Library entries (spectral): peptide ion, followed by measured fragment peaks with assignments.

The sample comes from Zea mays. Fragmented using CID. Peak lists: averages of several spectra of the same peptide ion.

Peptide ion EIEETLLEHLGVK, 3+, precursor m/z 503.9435
197.125 175
215.136 154 a(2)
259.087 109 int(EE)
303.197 110 y(3)
326.163 73
342.125 99 int(EET-H2O)
360.134 107 int(EET)
398.233 171 y(7)++
409.202 96
416.278 199 y(4)
427.212 93
437.200 94
454.775 162 y(8)++
455.206 128
536.274 74
550.289 71
553.337 381 y(5)
560.812 269 y(10)-H2O++
568.288 76
569.819 176 y(10)++
616.328 223
621.362 63
625.334 402 y(11)-H2O++
634.338 277 y(11)++
649.358 128
664.366 140 y(6)-H2O
682.378 877 y(6)
777.451 62 y(7)-H2O
795.461 999 y(7)
863.485 62
908.544 328 y(8)
1009.592 198 y(9)
P(correct): 99%

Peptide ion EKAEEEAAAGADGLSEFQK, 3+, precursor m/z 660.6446
422.233 193 y(3)
429.688 101 b(8)++
440.207 87 b(4)-H2O
493.717 112 b(10)++
551.272 204 y(4)
569.249 105 b(5)-H2O
587.257 147 b(5)
615.255 77 b(13)++
621.282 87 y(5)-NH3
638.304 999 y(5)
640.303 144
698.290 159 b(6)-H2O
716.299 264 b(6)
751.314 77
751.386 280 y(6)
759.334 94 a(7)
769.324 252 b(7)-H2O
787.335 609 b(7)
808.407 780 y(7)
822.352 87
830.372 101 a(8)
840.362 244 b(8)-H2O
858.371 713 b(8)
905.418 121 y(8)-H2O
911.398 123 b(9)-H2O
915.392 75
923.435 811 y(8)
929.409 282 b(9)
938.410 114
951.446 243
968.420 107 b(10)-H2O
986.430 331 b(10)
994.470 225 y(9)
1033.478 108 y(10)-H2O
1051.492 489 y(10)
1053.433 181
1057.464 74 b(11)
1107.537 177
1122.527 168 y(11)
1229.511 89 b(13)
P(correct): 99%

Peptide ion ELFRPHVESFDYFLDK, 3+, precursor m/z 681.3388
262.135 173 y(2)
312.692 56
367.702 58
368.707 69
376.705 79
381.207 62
390.703 186 b(6)++
411.704 70
426.748 106
431.741 65
439.221 57
440.238 127 b(7)++
488.298 93
495.753 155 b(8)-H2O++
504.761 328 b(8)++
509.781 63
522.282 85 y(4)
528.283 130 b(4)-H2O
548.792 77
549.773 60
566.628 59
581.274 59
594.786 59
602.392 69
608.263 56
609.793 55
612.806 108 b(10)-H2O++
622.784 59 y(10)-H2O++
641.806 79
652.792 59
658.832 57
669.325 158
670.316 127 b(11)-H2O++
675.326 999 prec-H2O+++
679.317 188 b(11)++
685.357 84 y(5)
708.379 65
747.853 57
749.348 74
751.843 79 b(12)-H2O++
761.356 135
761.413 349
780.407 339 b(6)
800.365 86 y(6)
811.887 59
821.395 72
822.418 84
827.379 111
827.899 67
834.885 72
835.386 84
858.906 55
859.421 83
873.885 56
880.475 90
900.428 321 y(14)++
930.922 116
947.442 85 y(7)
949.444 93
957.961 81
1008.507 58 b(8)
1018.552 58
1034.462 288 y(8)
1163.516 163 y(9)
P(correct): 99%

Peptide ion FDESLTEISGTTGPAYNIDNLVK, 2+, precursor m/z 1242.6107
6.000 10
8.000 11
9.000 12
473.301 222 y(4)
574.241 197 b(5)-H2O
588.326 381 y(5)
592.252 294 b(5)
675.286 270 b(6)-H2O
693.299 325 b(6)
701.410 224 y(6)
786.319 158
804.329 402 b(7)-H2O
815.451 481 y(7)
822.340 689 b(7)
907.428 162 a(8)
917.412 356 b(8)-H2O
935.423 999 b(8)
978.514 226 y(8)
1004.448 241 b(9)-H2O
1022.455 452 b(9)
1061.465 119 b(10)-H2O
1079.474 138 b(10)
1146.600 346 y(10)
1170.044 145
1180.520 232 b(11)
1203.621 494 y(11)
1225.084 137
1233.586 375 prec-H2O++
1263.557 185 b(12)-H2O
1281.570 158 b(12)
1338.590 129 b(13)
1462.733 173 y(14)
1549.767 219 y(15)
1550.770 230 y(15) 13C
P(correct): 99%